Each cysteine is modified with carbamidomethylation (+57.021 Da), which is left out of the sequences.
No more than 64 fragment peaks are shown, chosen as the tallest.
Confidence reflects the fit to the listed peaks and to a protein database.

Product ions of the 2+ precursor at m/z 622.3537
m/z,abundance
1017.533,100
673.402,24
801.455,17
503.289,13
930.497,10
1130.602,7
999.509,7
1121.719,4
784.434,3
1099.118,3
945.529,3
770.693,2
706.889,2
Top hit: IISEQGIASGIR
Assignment confidence: confident
Also possible: none found
Monoisotopic mass: 1242.6932 Da
Mass error: -0.3 ppm
Bond coverage: 6 of 11
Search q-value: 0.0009
Precursor neutral mass: 1242.693 Da
Residues whose order the peaks leave open: G6-I7, A8-R12
Assignments: 503.289 = y5 | 673.402 = y7 | 784.434 = y8-NH3 | 801.455 = y8 | 930.497 = y9 | 999.509 = y10-H2O | 1017.533 = y10 | 1130.602 = y11

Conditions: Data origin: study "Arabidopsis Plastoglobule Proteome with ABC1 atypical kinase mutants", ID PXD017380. The sample under study is from Arabidopsis thaliana. Experimental condition: strain: Col-0; time: 2.5 weeks growth; medium: soil, 16 hour photoperiod. Enzyme used for proteolysis: trypsin. Tandem mass spectra were obtained on Q Exactive.